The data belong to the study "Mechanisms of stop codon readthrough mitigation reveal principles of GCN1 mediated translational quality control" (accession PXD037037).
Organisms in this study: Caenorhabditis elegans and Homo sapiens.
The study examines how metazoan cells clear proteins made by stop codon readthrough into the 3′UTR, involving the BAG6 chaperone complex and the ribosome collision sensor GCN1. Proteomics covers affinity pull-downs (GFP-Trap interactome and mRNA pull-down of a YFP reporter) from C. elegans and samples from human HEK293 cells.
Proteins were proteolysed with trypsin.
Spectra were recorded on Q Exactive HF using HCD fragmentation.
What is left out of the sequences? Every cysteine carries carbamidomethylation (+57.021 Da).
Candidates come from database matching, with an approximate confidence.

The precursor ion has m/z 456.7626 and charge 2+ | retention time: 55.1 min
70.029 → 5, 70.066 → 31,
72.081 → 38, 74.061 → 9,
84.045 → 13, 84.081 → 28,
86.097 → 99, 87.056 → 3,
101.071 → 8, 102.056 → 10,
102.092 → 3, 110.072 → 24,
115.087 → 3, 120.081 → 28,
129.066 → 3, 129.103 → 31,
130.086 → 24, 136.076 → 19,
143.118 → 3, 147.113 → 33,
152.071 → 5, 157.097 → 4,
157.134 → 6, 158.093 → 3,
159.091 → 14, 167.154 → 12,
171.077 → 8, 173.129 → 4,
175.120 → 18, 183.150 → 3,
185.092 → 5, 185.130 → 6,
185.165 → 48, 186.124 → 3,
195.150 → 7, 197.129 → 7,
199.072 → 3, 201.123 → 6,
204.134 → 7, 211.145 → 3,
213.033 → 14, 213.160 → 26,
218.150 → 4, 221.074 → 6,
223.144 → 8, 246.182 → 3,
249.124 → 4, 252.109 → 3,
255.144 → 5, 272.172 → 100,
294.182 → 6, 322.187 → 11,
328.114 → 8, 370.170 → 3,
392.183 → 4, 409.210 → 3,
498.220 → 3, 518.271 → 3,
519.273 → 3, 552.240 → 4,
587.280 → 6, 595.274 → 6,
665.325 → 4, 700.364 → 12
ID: IVLAEDPR (strong)
Modifications: none; Calculated mass: 911.5076 Da; Precursor error: +3.3 ppm; Intensity explained: 51%; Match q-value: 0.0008; Source protein: Minor tail protein (rexd-1, Q9N412); Taxon: Caenorhabditis elegans; Observed mass: 911.511 Da
Peak labels:
70.029 → 5 = n/a, 70.066 → 31 = immonium P,
72.081 → 38 = immonium V, 74.061 → 9 = n/a,
84.045 → 13 = immonium E-H2O, 84.081 → 28 = n/a,
86.097 → 99 = immonium L/I, 87.056 → 3 = n/a,
101.071 → 8 = n/a, 102.056 → 10 = immonium E,
102.092 → 3 = n/a, 110.072 → 24 = n/a,
115.087 → 3 = n/a, 120.081 → 28 = n/a,
129.066 → 3 = n/a, 129.103 → 31 = n/a,
130.086 → 24 = n/a, 136.076 → 19 = n/a,
143.118 → 3 = n/a, 147.113 → 33 = n/a,
152.071 → 5 = n/a, 157.097 → 4 = n/a,
157.134 → 6 = int LA-CO, 158.093 → 3 = y1-NH3,
159.091 → 14 = n/a, 167.154 → 12 = n/a,
171.077 → 8 = n/a, 173.129 → 4 = n/a,
175.120 → 18 = y1, 183.150 → 3 = n/a,
185.092 → 5 = n/a, 185.130 → 6 = int LA,
185.165 → 48 = a2, 186.124 → 3 = n/a,
195.150 → 7 = b2-H2O, 197.129 → 7 = n/a,
199.072 → 3 = n/a, 201.123 → 6 = n/a,
204.134 → 7 = n/a, 211.145 → 3 = n/a,
213.033 → 14 = n/a, 213.160 → 26 = b2,
218.150 → 4 = n/a, 221.074 → 6 = n/a,
223.144 → 8 = n/a, 246.182 → 3 = n/a,
249.124 → 4 = n/a, 252.109 → 3 = n/a,
255.144 → 5 = y2-NH3, 272.172 → 100 = y2,
294.182 → 6 = n/a, 322.187 → 11 = n/a,
328.114 → 8 = n/a, 370.170 → 3 = y3-NH3,
392.183 → 4 = n/a, 409.210 → 3 = n/a,
498.220 → 3 = n/a, 518.271 → 3 = n/a,
519.273 → 3 = n/a, 552.240 → 4 = n/a,
587.280 → 6 = y5, 595.274 → 6 = n/a,
665.325 → 4 = n/a, 700.364 → 12 = y6